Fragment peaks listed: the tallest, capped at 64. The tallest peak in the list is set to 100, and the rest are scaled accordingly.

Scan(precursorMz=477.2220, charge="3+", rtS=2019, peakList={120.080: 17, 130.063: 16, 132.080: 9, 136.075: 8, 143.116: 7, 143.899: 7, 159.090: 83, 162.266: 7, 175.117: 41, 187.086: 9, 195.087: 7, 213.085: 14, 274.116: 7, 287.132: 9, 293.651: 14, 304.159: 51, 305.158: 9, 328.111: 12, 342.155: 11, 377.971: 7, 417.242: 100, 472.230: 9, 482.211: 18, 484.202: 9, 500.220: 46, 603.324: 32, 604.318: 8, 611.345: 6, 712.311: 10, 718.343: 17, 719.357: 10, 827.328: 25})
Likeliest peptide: FGHGTPDDWLER
Posterior probability: 99%
PTMs: none; Formula: C64H88N18O20; Mass error: +1.4 ppm; Backbone bonds with an ion: 7 of 11; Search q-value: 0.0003; Order not shown by the fragments: F1-H3, G4-T5, P6-D7
Interpreted peaks: 120.080 (immonium F) | 159.090 (immonium W) | 175.117 (y1) | 187.086 (b2-H2O) | 195.087 (internal GH) | 213.085 (internal PD) | 287.132 (y2-NH3) | 293.651 (y4-NH3++) | 304.159 (y2) | 328.111 (internal PDD) | 342.155 (b3) | 417.242 (y3) | 472.230 (a5) | 482.211 (b5-H2O) | 500.220 (b5) | 603.324 (y4) | 712.311 (b7) | 718.343 (y5) | 827.328 (b8)

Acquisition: Peptides were generated by digestion with trypsin. Run on Orbitrap Exploris 480, fragmented with HCD.